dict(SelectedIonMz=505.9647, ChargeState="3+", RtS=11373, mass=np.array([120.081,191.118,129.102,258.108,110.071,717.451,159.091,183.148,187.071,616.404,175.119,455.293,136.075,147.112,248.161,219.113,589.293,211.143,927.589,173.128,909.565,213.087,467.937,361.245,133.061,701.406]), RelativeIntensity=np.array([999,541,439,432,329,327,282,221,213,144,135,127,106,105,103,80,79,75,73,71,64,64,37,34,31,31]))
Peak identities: y1 147.112; y2 248.161; y3 361.245; y6 616.404; y7 717.451; y9 927.589; b2 219.113; b6 589.293; y1-H2O 129.102; y9-H2O^2 455.293; a2 191.118; int(LP-CO) 183.148; int(GE) 187.071; int(LP) 211.143; int(GEA) 258.108; immonium F 120.081
Candidate: AFGEALPLTGVVLTK 0.99
Chemical formula: C71H118N16O20; Calculated mass: 1514.8708 Da; Precursor error: +0.9 ppm; Share of listed intensity explained: 78%; Bonds covered: 7 of 14; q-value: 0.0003; Protein's organism: Pseudomonas putida; Observed mass: 1514.872 Da

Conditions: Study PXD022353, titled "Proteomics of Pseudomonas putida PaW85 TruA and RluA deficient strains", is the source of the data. Sample species: Pseudomonas putida KT2440. The sample: strain: PaW85 (KT2440 isogenic); material: whole cells; genotype: wild type; medium: M9 glucose + casamino acids; time: mid-log phase. Digestion was done with trypsin. Which instrument? LTQ Orbitrap XL.